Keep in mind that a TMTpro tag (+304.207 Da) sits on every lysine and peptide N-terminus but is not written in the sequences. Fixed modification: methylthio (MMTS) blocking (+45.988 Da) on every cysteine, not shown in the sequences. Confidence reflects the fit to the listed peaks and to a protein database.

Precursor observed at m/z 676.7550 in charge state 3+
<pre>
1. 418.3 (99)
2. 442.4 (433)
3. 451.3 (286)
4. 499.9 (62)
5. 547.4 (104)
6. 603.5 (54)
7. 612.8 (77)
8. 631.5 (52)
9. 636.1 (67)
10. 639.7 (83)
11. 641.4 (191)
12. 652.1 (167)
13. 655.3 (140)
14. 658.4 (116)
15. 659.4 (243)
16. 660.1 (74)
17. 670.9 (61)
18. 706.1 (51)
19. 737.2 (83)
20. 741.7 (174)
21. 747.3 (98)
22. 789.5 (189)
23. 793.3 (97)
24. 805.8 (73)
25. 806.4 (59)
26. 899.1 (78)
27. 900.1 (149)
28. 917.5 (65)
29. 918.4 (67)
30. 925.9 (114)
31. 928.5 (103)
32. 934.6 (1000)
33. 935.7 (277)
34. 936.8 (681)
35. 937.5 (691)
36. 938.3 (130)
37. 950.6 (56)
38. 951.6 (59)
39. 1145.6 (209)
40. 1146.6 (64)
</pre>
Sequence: LEAEGLIDKK
Posterior probability: 0.99
Also possible: none in contention
Chemical formula: C73[13C]21H161N15[15N]6O26
Theoretical neutral mass: 2027.2448 Da
Precursor mass error: -0.8 ppm
Matched intensity: 31%
Backbone bonds with an ion: 9 of 9
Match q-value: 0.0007
From protein: Zinc finger protein 608 (ZNF608, Q9ULD9)
Protein positions: 700-709
Precursor neutral mass: 2027.243 Da
Residues whose order the peaks leave open: none
Marked peaks:
<pre>
1. 418.3 (99) "b1"
2. 442.4 (433) "y2^2"
3. 451.3 (286) "y1"
4. 499.9 (62) "y3^2"
5. 547.4 (104) "b2"
6. 603.5 (54) "?"
7. 612.8 (77) "y5^2"
8. 631.5 (52) "?"
9. 636.1 (67) "?"
10. 639.7 (83) "?"
11. 641.4 (191) "y6^2"
12. 652.1 (167) "?"
13. 655.3 (140) "?"
14. 658.4 (116) "?"
15. 659.4 (243) "?"
16. 660.1 (74) "?"
17. 670.9 (61) "parent-H2O^3"
18. 706.1 (51) "y7^2"
19. 737.2 (83) "?"
20. 741.7 (174) "y8^2"
21. 747.3 (98) "b4"
22. 789.5 (189) "b9^2"
23. 793.3 (97) "?"
24. 805.8 (73) "?"
25. 806.4 (59) "?"
26. 899.1 (78) "?"
27. 900.1 (149) "?"
28. 917.5 (65) "b6"
29. 918.4 (67) "?"
30. 925.9 (114) "?"
31. 928.5 (103) "?"
32. 934.6 (1000) "?"
33. 935.7 (277) "?"
34. 936.8 (681) "?"
35. 937.5 (691) "?"
36. 938.3 (130) "?"
37. 950.6 (56) "?"
38. 951.6 (59) "?"
39. 1145.6 (209) "b8"
40. 1146.6 (64) "b8 isotope"
</pre>

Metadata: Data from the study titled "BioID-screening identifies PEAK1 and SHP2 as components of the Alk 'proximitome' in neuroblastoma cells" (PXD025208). Sample source (organism): Homo sapiens. The study used BioID proximity labelling to identify proteins near the receptor tyrosine kinase ALK in neuroblastoma cells. Cells expressing inducible ALK-BirA* fusions were stimulated with ALKAL ligands with or without the ALK inhibitor lorlatinib. Biotinylated proteins were pulled down and quantified by TMT multiplexing. Recorded for this sample: strain: neuroblastoma cell line expressing inducible ALK-BirA*; material: cells; extract: streptavidin pull-down of biotinylated proteins. Enzyme used for proteolysis: trypsin. Instrument used: Orbitrap Fusion Lumos. Fragmentation used: CID. MS2 resolution: low (0.5 m/z tolerance).